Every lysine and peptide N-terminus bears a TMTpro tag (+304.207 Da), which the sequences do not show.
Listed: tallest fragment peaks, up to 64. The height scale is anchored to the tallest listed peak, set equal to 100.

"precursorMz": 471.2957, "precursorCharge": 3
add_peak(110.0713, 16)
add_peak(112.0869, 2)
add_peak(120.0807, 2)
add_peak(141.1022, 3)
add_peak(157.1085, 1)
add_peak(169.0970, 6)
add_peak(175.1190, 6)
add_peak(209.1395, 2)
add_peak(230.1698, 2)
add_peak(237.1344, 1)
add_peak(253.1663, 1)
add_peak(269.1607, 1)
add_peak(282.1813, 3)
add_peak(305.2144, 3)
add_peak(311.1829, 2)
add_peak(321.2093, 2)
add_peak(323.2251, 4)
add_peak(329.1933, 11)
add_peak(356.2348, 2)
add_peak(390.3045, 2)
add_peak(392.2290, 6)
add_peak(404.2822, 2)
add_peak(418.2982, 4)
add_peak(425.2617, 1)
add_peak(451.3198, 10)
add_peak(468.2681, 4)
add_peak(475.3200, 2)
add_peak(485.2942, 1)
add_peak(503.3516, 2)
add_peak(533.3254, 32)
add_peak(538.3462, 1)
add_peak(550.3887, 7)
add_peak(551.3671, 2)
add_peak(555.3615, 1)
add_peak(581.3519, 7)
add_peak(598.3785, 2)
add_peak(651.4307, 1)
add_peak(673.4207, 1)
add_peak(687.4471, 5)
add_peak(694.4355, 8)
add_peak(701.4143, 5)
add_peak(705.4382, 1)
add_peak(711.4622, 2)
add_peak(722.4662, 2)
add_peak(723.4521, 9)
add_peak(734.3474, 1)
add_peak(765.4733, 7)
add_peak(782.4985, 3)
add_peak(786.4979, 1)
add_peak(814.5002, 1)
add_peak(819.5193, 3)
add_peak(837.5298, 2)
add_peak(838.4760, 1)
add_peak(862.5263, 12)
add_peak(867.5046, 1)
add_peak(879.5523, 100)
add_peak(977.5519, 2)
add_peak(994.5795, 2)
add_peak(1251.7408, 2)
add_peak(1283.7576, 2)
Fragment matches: y1+ 175.1190, y3+ 329.1933, y4+ 485.2942, y5+ 598.3785, y6+ 711.4622, y6++ 356.2348, y7+ 782.4985, y8+ 879.5523, y9+ 994.5795, b1+ 418.2982, b2+ 533.3254, b4+ 701.4143, b5+ 814.5002, y1-H2O+ 157.1085, y3-H2O+ 311.1829, y4-NH3+ 468.2681, y5-NH3+ 581.3519, y6-NH3+ 694.4355, y7-NH3+ 765.4733, y8-NH3+ 862.5263, y9-NH3+ 977.5519, a1+ 390.3045, a4+ 673.4207, internal PA-CO 141.1022, internal PA 169.0970, internal PAI 282.1813, internal PAILR 551.3671, immonium R-NH3 112.0869, cleaved tag 305.2144
Call: IDPAILRPGR
Confidence in the match: 0.35
Close rivals: LDPALIRPGR (prob. 0.20); LDPALLRPGR (prob. 0.20); IDPALLRPGR (prob. 0.20)

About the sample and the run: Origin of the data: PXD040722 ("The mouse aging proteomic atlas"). Sample from Mus musculus. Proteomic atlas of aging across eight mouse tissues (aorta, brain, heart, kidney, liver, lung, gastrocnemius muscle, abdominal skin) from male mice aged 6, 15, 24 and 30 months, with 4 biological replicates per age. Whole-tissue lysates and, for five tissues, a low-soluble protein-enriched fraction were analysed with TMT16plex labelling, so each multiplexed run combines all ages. Recorded for this sample: strain: C57BL/6J; genotype: wild type; mixed in run: ages 6, 15, 24 and 30 months. The digestion used trypsin. The experiment used Orbitrap Fusion Lumos as its mass spectrometer.